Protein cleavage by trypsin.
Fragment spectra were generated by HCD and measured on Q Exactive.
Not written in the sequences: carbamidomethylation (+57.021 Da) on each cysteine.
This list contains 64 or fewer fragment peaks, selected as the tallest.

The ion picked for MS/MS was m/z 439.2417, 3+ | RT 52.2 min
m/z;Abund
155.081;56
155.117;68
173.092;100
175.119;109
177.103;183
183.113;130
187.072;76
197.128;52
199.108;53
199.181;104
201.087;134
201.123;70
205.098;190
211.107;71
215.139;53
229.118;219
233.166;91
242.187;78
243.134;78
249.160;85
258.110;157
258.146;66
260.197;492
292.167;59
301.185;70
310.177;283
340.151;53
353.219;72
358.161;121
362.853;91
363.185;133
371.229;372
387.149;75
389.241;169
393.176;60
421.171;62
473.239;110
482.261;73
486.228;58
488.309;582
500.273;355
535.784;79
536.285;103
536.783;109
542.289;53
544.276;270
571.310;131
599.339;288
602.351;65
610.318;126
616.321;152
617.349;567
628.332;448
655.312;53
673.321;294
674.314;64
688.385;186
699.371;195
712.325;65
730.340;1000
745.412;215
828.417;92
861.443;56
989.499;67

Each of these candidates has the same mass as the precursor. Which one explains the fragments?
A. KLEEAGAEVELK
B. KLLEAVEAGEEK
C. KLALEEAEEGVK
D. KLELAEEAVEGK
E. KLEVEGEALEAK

A
Count of matched b and y ions: 13 for A, 1 for B, 1 for C, 3 for D and 4 for E.

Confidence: confident
What each peak is: 260.197 = y2, 389.241 = y3, 488.309 = y4, 617.349 = y5, 688.385 = y6, 745.412 = y7, 242.187 = b2, 371.229 = b3, 500.273 = b4, 571.310 = b5, 628.332 = b6, 699.371 = b7, 828.417 = b8, 599.339 = y5-H2O, 353.219 = b3-H2O, 482.261 = b4-H2O, 610.318 = b6-H2O, 173.092 = int EA-CO, 201.087 = int EA, 201.123 = int EV-CO, 211.107 = int EV-H2O, 215.139 = int LE-CO, 229.118 = int EV, 243.134 = int LE, 258.110 = int EAG, 340.151 = int EVE-H2O, 358.161 = int EVE, 387.149 = int EEAG
Likely co-fragmented peptide: FGEAYYK/2 at m/z 439.21, with 205.098 = b2, 310.177 = y2, 473.239 = y3, 544.276 = y4, 673.321 = y5, 730.340 = y6